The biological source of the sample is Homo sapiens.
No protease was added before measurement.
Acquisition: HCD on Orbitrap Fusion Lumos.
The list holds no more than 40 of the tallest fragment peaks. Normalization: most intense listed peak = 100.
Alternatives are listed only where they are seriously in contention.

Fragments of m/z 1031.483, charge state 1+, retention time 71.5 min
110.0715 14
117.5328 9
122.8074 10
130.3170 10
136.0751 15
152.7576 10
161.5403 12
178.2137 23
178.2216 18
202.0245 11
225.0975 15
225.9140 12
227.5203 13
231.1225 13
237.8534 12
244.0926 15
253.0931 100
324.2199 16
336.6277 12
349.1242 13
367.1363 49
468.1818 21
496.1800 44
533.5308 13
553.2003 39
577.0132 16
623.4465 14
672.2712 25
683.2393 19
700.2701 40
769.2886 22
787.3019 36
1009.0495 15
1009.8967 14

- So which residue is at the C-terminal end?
  The residue is leucine or isoleucine (L/I).

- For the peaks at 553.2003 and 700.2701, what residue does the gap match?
  The difference is 147.0698, which corresponds to phenylalanine (F), residue mass 147.0684.

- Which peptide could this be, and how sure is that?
    DHNEGFSLI	firm, 99%

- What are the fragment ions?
  110.07: immonium H
225.10: a2
244.09: int. NE
253.09: b2
367.14: b3
468.18: a4
496.18: b4
553.20: b5
672.27: a6
683.24: b6-NH3
700.27: b6
769.29: b7-H2O
787.30: b7

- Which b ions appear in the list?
  b2, b3, b4, b5, b6 and b7.

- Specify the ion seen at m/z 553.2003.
  m/z: 553.2003 | Ion: b5 | Description: the first 5 residues (DHNEG), charge 1+

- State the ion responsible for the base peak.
  Peak m/z 253.0931 -> b2: the first 2 residues (DH), charge 1+.